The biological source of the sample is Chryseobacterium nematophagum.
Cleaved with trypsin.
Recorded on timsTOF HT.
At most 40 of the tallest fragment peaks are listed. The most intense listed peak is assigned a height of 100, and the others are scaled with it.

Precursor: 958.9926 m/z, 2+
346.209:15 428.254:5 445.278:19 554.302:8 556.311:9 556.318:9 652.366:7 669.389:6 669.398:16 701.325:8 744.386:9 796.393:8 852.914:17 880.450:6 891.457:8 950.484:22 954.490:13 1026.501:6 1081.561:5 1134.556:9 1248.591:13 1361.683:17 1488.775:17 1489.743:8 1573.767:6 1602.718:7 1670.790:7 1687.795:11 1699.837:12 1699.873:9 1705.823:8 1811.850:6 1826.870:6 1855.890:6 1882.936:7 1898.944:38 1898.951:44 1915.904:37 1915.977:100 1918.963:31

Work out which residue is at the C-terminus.
The residue is lysine (K).

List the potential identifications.
VINTQLNNEMESVVAGAK
Estimated confidence: very high, 99%
Other contenders: none in contention

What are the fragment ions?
{"precursor-NH3++": 950.484, "y(5)": 445.278, "y(16)++": 852.914, "y(13)": 1361.683, "y(4)": 346.209, "y(12)": 1248.591, "b(16)": 1699.837, "y(16)-NH3": 1687.795, "b(5)": 556.311, "y(11)": 1134.556, "y(9)": 891.457, "y(14)": 1489.743, "b(6)-NH3": 652.366, "b(6)": 669.389, "b(8)-NH3": 880.450, "b(9)": 1026.501, "y(15)-NH3": 1573.767, "b(4)": 428.254}

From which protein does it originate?
Alpha-2-macroglobulin domain-containing protein (D1632_08670, A0A3M7LAV8), residues 569 to 586.

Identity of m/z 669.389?
mz=669.389; ion=b(6); description=the first 6 residues (VINTQL), charge 1+

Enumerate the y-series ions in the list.
y4, y5, y9, y11, y12, y13, y14 and y16.